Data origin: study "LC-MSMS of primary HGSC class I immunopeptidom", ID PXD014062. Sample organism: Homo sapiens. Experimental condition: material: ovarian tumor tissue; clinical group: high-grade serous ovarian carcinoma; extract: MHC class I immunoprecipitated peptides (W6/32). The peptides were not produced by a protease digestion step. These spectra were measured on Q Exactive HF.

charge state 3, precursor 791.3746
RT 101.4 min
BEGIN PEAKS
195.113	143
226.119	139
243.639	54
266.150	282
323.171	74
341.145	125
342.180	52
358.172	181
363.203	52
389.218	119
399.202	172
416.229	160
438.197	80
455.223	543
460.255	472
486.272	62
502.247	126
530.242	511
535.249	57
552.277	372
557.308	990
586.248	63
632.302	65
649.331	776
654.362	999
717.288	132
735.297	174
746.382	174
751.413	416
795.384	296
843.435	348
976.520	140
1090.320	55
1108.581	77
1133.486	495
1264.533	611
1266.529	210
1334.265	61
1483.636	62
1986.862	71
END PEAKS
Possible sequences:
- MGMGVAGMPPFGMPPAPPPPPPQN [0.90]
Modified residues: none
Calculated monoisotopic mass: 2371.0986 Da
Matched intensity: 73%
Backbone bonds with an ion: 9 of 23
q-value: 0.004
Taxon: Homo sapiens
Neutral mass: 2371.102 Da
Fragment assignments:
195.113: int(PP)
226.119: int(PQ)
266.150: int(PPA)
323.171: int(PPQ)
341.145: y3-17
342.180: int(PPF)
358.172: y3
363.203: int(PPAP)
389.218: int(PPPP)
399.202: int(PPFG)
438.197: y4-17
455.223: y4
460.255: int(PPAPP)
486.272: int(PPPPP)
530.242: int(PPFGM)
535.249: y5-17
552.277: y5
557.308: int(PPAPPP)
586.248: b7-18
632.302: y6-17
649.331: y6
717.288: b8-18
735.297: b8
746.382: y7
843.435: y8
1108.581: y11
1133.486: b12
1264.533: b13